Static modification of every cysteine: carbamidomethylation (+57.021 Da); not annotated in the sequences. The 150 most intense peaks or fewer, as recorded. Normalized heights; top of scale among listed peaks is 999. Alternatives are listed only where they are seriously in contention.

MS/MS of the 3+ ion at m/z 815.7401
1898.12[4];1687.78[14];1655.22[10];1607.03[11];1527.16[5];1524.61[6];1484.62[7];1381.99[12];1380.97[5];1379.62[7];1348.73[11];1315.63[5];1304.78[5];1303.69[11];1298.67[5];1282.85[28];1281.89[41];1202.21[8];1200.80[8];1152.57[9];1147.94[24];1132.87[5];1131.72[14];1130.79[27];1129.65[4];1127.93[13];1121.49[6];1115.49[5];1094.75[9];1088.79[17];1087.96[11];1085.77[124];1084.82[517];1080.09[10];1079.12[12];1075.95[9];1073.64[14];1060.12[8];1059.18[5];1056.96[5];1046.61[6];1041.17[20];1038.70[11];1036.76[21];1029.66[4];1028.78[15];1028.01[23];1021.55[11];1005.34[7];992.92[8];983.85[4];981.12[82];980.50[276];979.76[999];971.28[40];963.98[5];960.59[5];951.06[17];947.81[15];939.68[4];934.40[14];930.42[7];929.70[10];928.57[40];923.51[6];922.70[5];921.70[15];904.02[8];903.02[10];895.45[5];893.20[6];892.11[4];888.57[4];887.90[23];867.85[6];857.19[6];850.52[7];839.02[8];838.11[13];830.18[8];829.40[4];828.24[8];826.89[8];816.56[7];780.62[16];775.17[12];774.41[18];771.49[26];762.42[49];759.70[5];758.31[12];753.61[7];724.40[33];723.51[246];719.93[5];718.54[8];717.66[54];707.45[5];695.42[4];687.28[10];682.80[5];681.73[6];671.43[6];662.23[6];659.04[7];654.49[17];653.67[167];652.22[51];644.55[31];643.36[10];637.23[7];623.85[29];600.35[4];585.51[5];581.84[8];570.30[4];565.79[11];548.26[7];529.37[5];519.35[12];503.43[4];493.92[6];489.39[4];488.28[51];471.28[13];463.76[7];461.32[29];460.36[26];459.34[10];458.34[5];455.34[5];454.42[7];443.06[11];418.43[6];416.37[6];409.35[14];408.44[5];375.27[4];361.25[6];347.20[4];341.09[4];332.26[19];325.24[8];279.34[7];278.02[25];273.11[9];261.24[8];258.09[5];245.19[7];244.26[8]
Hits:
  YNPIPSVQLMGN[Deamidated]GFHFLAGEPR (40%)
Precursor neutral mass: 2444.198 Da
Fragment assignments: 1130.79 y10, 652.22 y12²⁺ +GN[Deamidated], 887.90 y16²⁺, 979.76 y18²⁺ +PS, 653.67 y18³⁺, 1084.82 y20²⁺ +PI, 723.51 y20³⁺, 278.02 b2 +YN, 488.28 b4 +PI, 460.36 a4, 489.39 b4+i, 1131.72 y10+i

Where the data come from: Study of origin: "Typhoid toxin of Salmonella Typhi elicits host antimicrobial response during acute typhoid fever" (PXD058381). Material from Homo sapiens was analysed. Plasma immunodepleted of 14 abundant proteins (MARS-14), acetone precipitated, S-Trap trypsin digestion; nanoLC (125 min gradient, C18) on Orbitrap Elite, label-free quantification with MaxQuant. The sample: material: blood plasma, immunodepleted of 14 abundant proteins. The proteins were cleaved with trypsin. The instrument in this experiment was LTQ Orbitrap Elite; ions were fragmented by CID. Fragments were measured at unit resolution, so match them within 0.5 m/z.